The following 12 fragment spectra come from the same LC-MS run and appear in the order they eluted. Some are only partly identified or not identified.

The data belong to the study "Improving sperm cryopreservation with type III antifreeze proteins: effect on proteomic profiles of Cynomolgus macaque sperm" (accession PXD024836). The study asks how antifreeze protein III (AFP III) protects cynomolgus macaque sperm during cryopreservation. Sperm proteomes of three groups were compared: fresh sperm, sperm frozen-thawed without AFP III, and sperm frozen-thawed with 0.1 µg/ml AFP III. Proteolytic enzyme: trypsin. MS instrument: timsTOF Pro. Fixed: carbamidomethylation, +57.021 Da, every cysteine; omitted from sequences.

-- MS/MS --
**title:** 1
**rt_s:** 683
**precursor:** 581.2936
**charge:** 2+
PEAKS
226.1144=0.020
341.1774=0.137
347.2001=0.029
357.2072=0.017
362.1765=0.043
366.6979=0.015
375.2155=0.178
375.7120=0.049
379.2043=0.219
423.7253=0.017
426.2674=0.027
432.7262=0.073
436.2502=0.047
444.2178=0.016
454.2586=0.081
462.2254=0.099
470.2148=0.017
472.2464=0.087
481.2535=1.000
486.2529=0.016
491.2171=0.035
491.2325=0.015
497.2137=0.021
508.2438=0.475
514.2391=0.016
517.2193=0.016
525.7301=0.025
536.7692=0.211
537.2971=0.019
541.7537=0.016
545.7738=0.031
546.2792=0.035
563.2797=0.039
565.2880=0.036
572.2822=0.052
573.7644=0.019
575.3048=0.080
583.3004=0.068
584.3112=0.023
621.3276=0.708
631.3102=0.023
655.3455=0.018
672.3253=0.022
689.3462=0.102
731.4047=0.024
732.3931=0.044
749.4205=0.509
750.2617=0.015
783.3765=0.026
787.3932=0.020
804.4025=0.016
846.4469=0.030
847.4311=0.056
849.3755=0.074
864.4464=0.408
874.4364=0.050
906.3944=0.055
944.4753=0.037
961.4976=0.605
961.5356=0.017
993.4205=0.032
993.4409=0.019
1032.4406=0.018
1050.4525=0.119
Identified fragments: y3+ +GFR = 379.2043, y4+ +E = 508.2438, y5+ +I = 621.3276, y6+ +K = 749.4205, y6++ = 375.2155, y7+ +D = 864.4464, y7++ = 432.7262, y8+ +P = 961.4976, y8++ = 481.2535, y9++ +E = 545.7738, b7+ = 783.3765, y3-NH3+ = 362.1765, y4-NH3+ = 491.2171, y6-H2O+ = 731.4047, y6-NH3+ = 732.3931, y6-NH3++ = 366.6979, y7-H2O++ = 423.7253, y8-NH3+ = 944.4753, y8-H2O++ = 472.2464, y9-H2O++ = 536.7692, precursor-H2O++ = 572.2822, internal-PDK = 341.1774, internal-DKI = 357.2072, internal-PDKI = 454.2586, internal-EPDK = 470.2148, internal-DKIE = 486.2529, internal-PDKIE = 583.3004, y9++ M+1 = 546.2792
Match: AEPDKIEGFR
ID confidence: 0.99
Alternative assignments: -
Theoretical neutral mass: 1160.5826 Da
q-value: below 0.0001

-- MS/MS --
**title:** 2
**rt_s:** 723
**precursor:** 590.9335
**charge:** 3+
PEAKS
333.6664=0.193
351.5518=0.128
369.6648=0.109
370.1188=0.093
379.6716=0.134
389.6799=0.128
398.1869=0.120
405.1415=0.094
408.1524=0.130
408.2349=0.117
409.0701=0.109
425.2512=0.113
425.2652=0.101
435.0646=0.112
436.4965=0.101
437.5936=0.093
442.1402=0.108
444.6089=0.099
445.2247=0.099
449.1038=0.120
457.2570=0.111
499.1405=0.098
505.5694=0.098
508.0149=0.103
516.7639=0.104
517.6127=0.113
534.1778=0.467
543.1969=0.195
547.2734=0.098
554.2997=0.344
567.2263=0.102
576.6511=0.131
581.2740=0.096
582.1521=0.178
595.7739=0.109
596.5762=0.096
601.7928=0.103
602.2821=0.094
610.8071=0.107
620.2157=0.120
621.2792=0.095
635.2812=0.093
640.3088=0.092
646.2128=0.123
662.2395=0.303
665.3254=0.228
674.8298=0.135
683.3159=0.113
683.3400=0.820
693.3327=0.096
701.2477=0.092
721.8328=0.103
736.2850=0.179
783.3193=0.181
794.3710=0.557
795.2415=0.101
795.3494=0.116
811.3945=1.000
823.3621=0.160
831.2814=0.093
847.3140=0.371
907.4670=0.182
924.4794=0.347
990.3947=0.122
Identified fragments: y3+ +LHR = 425.2652, y4+ +E = 554.2997, y5+ +E = 683.3400, y6+ +Q = 811.3945, y7+ +L = 924.4794, b3+ +M(ox)QE = 405.1415, b4+ +E = 534.1778, b5+ +Q = 662.2395, b7+ +GQ = 847.3140, y3-NH3+ = 408.2349, y5-H2O+ = 665.3254, y5-NH3++ = 333.6664, y6-NH3+ = 794.3710, y7-NH3+ = 907.4670, y10-NH3++ = 610.8071, y11-H2O++ = 674.8298, b6-H2O+ = 701.2477, b7-CH4SO+ = 783.3193
Match: M(ox)QEEQGQLQEELHR
ID confidence: 0.99
Alternative assignments: -
Theoretical neutral mass: 1769.8003 Da
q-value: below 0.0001

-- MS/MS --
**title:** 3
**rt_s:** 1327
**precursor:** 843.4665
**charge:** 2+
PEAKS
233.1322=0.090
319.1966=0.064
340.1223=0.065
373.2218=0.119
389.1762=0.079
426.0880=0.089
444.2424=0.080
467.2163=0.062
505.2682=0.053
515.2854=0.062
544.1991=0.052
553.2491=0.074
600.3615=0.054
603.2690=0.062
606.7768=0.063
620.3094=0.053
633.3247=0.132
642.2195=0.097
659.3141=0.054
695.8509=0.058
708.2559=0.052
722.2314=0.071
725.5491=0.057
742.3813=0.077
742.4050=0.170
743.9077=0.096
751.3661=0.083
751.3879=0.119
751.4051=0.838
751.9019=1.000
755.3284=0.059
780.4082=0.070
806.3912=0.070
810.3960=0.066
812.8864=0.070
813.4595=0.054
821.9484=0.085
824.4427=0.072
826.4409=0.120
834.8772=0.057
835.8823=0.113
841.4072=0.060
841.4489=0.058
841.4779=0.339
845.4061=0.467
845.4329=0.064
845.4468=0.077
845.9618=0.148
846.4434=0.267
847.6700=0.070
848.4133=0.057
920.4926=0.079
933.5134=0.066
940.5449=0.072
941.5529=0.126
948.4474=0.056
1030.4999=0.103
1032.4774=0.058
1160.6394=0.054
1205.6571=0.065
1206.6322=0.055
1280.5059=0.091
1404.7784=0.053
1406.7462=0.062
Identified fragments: y3+ +PTR = 373.2218, y8+ = 841.4779, y9+ +V = 940.5449, y13+ = 1404.7784, y14++ +P = 751.4051, b8+ = 845.4468, y8-NH3+ = 824.4427, y11-H2O+ = 1160.6394, y14-H2O++ = 742.4050, y14++ M+1 = 751.9019
Match: ALPPETHVVVAAQPTR
ID confidence: 0.90
Alternative assignments: -
Theoretical neutral mass: 1684.9261 Da
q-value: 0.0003

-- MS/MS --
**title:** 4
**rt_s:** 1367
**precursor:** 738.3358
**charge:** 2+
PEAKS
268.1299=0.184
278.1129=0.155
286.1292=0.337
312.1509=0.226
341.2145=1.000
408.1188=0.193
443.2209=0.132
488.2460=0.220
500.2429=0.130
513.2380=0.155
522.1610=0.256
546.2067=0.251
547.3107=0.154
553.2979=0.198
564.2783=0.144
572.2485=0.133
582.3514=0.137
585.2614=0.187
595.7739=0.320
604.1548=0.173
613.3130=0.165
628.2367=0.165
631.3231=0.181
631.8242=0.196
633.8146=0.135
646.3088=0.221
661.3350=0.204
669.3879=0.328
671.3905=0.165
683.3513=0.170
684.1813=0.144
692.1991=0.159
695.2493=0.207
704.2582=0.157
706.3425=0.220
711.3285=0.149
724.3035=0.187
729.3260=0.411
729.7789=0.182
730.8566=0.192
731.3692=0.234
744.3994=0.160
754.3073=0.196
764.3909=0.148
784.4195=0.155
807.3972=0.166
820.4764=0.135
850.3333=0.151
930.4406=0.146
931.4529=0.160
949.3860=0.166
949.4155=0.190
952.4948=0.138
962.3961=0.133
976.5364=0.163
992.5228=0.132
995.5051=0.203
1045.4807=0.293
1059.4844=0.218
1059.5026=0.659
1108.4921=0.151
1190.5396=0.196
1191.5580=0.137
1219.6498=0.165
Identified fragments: y3+ +PPK = 341.2145, y5+ +IQ = 582.3514, y6+ +S = 669.3879, y9+ +EM(ox)N = 1059.5026, y10+ +M = 1190.5396, y10++ = 595.7739, y9-CH4SO+ = 995.5051, precursor-CH4SO++ = 706.3425, internal-MEM(ox) = 408.1188, internal-NSIQ = 443.2209, internal-MEM(ox)N = 522.1610
Match: DAVMEM(ox)NSIQPPK
ID confidence: 0.90
Alternative assignments: -
Theoretical neutral mass: 1474.6796 Da
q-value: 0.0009

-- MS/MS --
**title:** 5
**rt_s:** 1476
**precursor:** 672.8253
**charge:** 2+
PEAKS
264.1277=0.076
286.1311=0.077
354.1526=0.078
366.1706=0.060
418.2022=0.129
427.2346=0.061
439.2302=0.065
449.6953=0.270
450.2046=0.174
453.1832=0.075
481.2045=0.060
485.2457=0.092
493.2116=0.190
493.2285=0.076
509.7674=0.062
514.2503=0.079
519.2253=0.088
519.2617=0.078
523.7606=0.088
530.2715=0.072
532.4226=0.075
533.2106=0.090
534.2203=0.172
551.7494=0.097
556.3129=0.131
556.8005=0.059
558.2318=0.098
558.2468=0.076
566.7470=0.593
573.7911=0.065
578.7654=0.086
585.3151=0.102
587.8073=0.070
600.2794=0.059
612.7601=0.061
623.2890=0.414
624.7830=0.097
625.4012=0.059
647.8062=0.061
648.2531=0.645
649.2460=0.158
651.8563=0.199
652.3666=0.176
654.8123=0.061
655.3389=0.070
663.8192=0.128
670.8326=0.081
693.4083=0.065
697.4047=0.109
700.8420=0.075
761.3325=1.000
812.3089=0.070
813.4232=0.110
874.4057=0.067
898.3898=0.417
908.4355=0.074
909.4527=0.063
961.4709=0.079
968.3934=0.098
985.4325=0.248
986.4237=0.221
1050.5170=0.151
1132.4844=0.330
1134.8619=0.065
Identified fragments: y3+ +QDR = 418.2022, y5+ +DD = 648.2531, y6+ +L = 761.3325, b7+ = 697.4047, b9-H2O+ = 909.4527, b10-H2O++ = 519.2617, precursor-H2O++ = 663.8192
Match: MGKGIPLDDQDR
ID confidence: 0.90
Alternative assignments: -
Theoretical neutral mass: 1343.6503 Da
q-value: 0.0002

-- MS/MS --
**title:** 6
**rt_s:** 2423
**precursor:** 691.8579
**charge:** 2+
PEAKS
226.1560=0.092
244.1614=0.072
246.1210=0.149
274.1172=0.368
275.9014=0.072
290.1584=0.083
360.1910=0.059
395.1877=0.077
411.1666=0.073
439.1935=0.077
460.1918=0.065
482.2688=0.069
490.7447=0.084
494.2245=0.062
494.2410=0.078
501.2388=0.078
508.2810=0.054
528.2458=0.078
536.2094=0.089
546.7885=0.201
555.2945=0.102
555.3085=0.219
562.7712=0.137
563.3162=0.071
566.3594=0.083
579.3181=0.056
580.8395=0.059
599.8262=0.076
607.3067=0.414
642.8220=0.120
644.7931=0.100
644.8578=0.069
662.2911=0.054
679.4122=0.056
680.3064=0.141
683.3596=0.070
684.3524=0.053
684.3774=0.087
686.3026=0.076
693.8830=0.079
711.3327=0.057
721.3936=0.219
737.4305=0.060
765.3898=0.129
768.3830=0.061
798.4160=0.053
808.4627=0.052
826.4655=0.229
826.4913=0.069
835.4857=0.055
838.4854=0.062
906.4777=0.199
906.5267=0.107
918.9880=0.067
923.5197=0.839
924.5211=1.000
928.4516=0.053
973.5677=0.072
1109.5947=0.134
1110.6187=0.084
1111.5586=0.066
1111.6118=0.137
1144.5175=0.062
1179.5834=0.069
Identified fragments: y8+ = 826.4655, y9+ +P = 923.5197, y10+ +W = 1109.5947, y10++ = 555.3085, b2+ +SW = 274.1172, b3+ +W = 460.1918, b10+ = 1179.5834, y7-H2O+ = 737.4305, y8-H2O+ = 808.4627, y9-NH3+ = 906.4777, y10-NH3++ = 546.7885, a2+ = 246.1210
Match: SWWPATSHIIGK
ID confidence: 0.90
Alternative assignments: -
Theoretical neutral mass: 1381.7143 Da
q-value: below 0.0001

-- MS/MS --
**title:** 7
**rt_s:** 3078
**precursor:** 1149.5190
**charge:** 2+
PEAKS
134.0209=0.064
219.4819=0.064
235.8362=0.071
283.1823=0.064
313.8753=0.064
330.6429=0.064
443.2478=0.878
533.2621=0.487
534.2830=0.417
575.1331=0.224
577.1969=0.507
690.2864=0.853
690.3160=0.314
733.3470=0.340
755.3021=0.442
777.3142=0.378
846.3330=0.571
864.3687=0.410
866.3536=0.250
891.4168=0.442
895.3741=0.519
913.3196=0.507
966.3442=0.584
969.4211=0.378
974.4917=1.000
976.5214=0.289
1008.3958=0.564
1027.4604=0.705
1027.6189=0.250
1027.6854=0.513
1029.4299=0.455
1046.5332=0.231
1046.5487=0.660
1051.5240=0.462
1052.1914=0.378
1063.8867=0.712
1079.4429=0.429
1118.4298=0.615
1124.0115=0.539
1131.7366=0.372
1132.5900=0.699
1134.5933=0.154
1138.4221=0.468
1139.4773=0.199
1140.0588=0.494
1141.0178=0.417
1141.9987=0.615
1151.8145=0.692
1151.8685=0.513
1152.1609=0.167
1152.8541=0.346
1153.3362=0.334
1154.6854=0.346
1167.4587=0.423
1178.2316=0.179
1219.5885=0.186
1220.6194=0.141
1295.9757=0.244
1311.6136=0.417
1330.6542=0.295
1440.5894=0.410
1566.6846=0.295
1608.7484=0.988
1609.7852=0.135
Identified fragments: y8+ = 974.4917, y10+ +SA = 1132.5900, y11+ +S = 1219.5885, y15+ = 1608.7484, y19++ = 1027.4604, b6+ = 690.2864, b7+ +S = 777.3142, b8+ +S = 864.3687, b10+ +SQ = 1079.4429, b15+ = 1566.6846, y12-NH3+ = 1330.6542, b8-H2O+ = 846.3330, precursor-NH3++ = 1141.0178, internal-LESL = 443.2478
Match: MIGQMESSSQSSALESLEEVR
ID confidence: 0.90
Alternative assignments: -
Theoretical neutral mass: 2297.0515 Da
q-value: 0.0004

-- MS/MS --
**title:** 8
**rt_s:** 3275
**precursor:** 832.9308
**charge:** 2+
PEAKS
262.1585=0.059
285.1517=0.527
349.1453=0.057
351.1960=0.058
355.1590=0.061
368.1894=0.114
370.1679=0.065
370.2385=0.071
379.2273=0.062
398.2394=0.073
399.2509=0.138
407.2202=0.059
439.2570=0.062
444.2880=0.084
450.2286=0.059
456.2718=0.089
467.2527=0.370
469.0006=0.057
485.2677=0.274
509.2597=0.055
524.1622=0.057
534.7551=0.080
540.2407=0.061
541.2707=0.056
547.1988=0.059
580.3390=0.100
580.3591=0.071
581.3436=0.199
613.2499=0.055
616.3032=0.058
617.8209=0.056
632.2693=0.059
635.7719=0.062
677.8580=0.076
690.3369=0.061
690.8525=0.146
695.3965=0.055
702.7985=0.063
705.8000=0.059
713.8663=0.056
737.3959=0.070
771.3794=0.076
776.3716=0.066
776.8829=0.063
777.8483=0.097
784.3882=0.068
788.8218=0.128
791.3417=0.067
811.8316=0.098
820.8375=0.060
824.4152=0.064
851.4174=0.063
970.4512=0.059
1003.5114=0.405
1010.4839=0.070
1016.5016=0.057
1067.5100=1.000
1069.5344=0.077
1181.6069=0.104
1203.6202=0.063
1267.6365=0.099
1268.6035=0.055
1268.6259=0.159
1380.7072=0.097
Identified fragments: y4+ = 444.2880, y8+ = 970.4512, y9+ +P = 1067.5100, y11+ +SL = 1267.6365, y12+ +I = 1380.7072, y12++ = 690.8525, b3+ +NAV = 285.1517, b4+ +I = 398.2394, b5+ +S = 485.2677, b7+ +LP = 695.3965, y3-NH3+ = 370.2385, y9-CH4SO+ = 1003.5114, y11-CH4SO+ = 1203.6202, b5-H2O+ = 467.2527, b6-H2O+ = 580.3390, precursor-NH3++ = 824.4152
Match: NAVISLPSM(ox)YEGLVR
ID confidence: 0.90
Alternative assignments: -
Theoretical neutral mass: 1663.8603 Da
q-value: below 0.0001

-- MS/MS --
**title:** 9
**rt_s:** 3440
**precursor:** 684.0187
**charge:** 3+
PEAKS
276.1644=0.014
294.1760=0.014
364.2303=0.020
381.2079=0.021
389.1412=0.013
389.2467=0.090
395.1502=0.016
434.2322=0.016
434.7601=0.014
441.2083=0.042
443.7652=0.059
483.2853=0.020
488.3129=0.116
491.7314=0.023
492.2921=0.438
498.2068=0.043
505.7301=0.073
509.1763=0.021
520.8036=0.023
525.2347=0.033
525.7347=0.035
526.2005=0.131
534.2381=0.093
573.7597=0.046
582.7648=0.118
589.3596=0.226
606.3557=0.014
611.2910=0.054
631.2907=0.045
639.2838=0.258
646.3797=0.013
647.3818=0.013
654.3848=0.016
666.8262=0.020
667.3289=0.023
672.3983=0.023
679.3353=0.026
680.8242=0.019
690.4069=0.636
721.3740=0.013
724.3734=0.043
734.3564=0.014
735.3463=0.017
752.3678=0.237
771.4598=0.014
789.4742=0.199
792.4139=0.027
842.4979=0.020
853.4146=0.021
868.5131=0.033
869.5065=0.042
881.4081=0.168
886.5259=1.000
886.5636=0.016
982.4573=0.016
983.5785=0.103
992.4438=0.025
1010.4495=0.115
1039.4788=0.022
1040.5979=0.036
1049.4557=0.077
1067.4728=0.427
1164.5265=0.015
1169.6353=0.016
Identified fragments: y2+ +TR = 276.1644, y3+ +L = 389.2467, y4+ +V = 488.3129, y5+ +T = 589.3596, y6+ +T = 690.4069, y7+ +V = 789.4742, y8+ +P = 886.5259, y8++ = 443.7652, y9+ +P = 983.5785, y9++ = 492.2921, y10+ +G = 1040.5979, y10++ = 520.8036, y11+ +E = 1169.6353, b3+ +CDL = 389.1412, b4+ +H = 526.2005, b5+ +L = 639.2838, b6+ +L = 752.3678, b7+ +E = 881.4081, b7++ = 441.2083, b8+ +E = 1010.4495, b8++ = 505.7301, b9+ +G = 1067.4728, b9++ = 534.2381, b10+ +P = 1164.5265, b10++ = 582.7648, b11++ +P = 631.2907, b12++ +V = 680.8242, y6-H2O+ = 672.3983, y7-H2O+ = 771.4598, y8-H2O+ = 868.5131, y8-NH3+ = 869.5065, y8-H2O++ = 434.7601, y9-H2O++ = 483.2853, b6-H2O+ = 734.3564, b8-H2O+ = 992.4438, b9-H2O+ = 1049.4557, b9-H2O++ = 525.2347, b10-H2O++ = 573.7597, a4+ = 498.2068, a5+ = 611.2910, a6+ = 724.3734, a7+ = 853.4146, a8+ = 982.4573, a9+ = 1039.4788, internal-PPV = 294.1760, internal-LHL = 364.2303, b9-H2O++ M+1 = 525.7347
Match: CDLHLLEEGPPVTTVLTR
ID confidence: 0.99
Alternative assignments: -
Theoretical neutral mass: 2049.0565 Da
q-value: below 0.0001

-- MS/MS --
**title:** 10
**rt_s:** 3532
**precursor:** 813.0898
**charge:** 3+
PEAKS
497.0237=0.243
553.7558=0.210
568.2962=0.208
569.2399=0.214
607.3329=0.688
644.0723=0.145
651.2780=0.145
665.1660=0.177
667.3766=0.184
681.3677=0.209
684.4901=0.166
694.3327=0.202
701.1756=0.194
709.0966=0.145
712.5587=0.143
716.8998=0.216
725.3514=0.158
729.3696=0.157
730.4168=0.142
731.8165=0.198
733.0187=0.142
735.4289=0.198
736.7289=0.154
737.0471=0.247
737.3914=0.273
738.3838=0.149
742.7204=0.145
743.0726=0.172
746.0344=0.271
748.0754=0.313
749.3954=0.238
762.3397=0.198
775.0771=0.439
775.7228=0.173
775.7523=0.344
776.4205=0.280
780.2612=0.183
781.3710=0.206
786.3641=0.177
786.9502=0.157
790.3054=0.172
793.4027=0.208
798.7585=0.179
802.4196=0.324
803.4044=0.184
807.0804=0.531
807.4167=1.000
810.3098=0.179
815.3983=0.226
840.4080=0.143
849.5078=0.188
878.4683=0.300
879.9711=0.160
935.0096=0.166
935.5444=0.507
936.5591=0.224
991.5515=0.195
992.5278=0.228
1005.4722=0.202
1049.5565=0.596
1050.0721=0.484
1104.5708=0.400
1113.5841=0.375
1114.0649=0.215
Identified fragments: y6+ = 735.4289, y8+ +SI = 935.5444, y13++ = 716.8998, y15++ +WH = 878.4683, y16++ +I = 935.0096, y17++ +L = 991.5515, y19++ +ED = 1113.5841, y19+++ = 742.7204, y20+++ +P = 775.0771, b8+ = 1005.4722, y14-H2O++ = 776.4205, y19-H2O++ = 1104.5708, b14-H2O++ = 786.3641, precursor-H2O+++ = 807.0804, precursor-NH3+++ = 807.4167, internal-PEDLI = 568.2962
Match: NPEDLIWHTPEGISIKPLYSK
ID confidence: 0.90
Alternative assignments: -
Theoretical neutral mass: 2436.2689 Da
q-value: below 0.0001

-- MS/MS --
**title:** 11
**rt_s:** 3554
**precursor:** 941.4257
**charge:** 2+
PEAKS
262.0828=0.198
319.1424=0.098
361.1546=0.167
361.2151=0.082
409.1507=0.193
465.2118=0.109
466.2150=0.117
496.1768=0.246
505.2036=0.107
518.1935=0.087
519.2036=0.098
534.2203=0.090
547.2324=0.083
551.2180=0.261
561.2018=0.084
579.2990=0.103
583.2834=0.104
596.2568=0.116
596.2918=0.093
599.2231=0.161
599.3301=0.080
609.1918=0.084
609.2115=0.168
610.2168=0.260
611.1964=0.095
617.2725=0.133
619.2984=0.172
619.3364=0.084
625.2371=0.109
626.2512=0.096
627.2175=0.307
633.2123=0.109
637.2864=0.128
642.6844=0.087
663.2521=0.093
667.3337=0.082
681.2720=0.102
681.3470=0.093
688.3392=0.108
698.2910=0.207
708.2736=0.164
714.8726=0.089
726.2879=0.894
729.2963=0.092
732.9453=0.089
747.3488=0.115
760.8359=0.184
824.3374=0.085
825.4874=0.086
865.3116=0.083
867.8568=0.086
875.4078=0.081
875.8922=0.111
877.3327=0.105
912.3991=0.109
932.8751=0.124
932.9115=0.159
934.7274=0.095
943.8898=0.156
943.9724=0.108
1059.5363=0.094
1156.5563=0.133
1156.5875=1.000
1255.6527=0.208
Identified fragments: y6+ = 726.2879, b10+ = 1059.5363, b11+ +P = 1156.5875, y6-H2O+ = 708.2736, precursor-NH3++ = 932.9115, internal-CTV = 361.1546
Match: MISEAIKTNAPSCTVEM
ID confidence: 0.60
Alternative assignments: -

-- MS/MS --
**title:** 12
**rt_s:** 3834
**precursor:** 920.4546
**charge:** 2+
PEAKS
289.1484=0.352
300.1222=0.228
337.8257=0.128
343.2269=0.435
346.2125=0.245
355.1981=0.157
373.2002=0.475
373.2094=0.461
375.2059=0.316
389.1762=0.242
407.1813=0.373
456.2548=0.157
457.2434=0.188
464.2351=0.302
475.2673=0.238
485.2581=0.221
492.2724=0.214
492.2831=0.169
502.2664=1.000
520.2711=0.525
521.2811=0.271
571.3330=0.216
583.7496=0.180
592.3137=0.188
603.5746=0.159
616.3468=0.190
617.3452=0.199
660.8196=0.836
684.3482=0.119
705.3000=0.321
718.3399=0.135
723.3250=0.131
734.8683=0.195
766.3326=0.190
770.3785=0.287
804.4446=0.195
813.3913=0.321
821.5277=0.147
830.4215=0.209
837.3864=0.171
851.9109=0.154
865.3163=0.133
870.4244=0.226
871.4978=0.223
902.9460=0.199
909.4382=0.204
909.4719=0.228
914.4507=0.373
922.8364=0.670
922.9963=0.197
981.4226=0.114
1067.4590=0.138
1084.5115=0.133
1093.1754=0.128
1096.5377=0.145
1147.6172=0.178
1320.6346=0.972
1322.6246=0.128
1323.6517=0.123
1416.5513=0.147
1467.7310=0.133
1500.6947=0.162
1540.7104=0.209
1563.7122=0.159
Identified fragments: y3+ +PVK = 343.2269, y5+ +CL = 616.3468, y11+ = 1320.6346, y11++ = 660.8196, y12+ +F = 1467.7310, y14++ +SA = 813.3913, b4+ = 373.2094, b5+ +F = 520.2711, b4-H2O+ = 355.1981, b5-H2O+ = 502.2664, b9-H2O+ = 914.4507, internal-PDSLYE = 705.3000
Match: LTSAFPDSLYECLPVK
ID confidence: 0.90
Alternative assignments: -
Theoretical neutral mass: 1838.9124 Da
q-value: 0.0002